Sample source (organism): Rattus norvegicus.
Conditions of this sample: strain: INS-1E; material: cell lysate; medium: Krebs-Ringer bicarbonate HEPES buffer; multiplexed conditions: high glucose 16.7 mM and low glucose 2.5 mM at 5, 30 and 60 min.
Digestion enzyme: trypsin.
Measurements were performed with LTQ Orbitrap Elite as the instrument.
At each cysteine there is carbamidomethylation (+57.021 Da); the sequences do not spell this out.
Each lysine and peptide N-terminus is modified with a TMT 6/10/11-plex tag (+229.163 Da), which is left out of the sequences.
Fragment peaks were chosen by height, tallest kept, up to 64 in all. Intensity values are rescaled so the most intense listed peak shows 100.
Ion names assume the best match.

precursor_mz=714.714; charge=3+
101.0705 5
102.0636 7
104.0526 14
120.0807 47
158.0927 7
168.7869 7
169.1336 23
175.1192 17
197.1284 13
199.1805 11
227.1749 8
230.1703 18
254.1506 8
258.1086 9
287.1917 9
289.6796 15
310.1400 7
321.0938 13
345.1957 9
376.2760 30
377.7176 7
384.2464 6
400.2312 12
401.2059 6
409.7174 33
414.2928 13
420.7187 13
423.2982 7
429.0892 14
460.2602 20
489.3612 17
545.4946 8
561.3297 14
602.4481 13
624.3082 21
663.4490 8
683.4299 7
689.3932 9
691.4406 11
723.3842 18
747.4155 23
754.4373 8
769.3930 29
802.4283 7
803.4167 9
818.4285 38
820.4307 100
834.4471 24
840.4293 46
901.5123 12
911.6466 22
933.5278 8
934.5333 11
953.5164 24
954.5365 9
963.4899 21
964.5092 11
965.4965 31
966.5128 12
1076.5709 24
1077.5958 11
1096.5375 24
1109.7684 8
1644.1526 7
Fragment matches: y1+ +R at 175.12 | y6+ at 624.31 | y7+ +V at 723.38 | y8+ +P at 820.43 | y9+ +L at 933.53 | b2+ +LA at 414.29 | b3+ +M(ox) at 561.33 | b4+ +Q at 689.39 | b5+ +E at 818.43 | b6+ +F at 965.50 | b7+ +M at 1096.54 | y1-NH3+ at 158.09 | y8-H2O+ at 802.43 | y8-NH3+ at 803.42 | int PVG at 254.15 | int ILPV at 423.30 | Imm-Q at 101.07 | Imm-M at 104.05 | Imm-F at 120.08 | tag ion at 230.17
Proposed sequence: LAM(ox)QEFMILPVGASSFR [99%]
Monoisotopic mass: 2141.1216 Da; Explained intensity: 40%; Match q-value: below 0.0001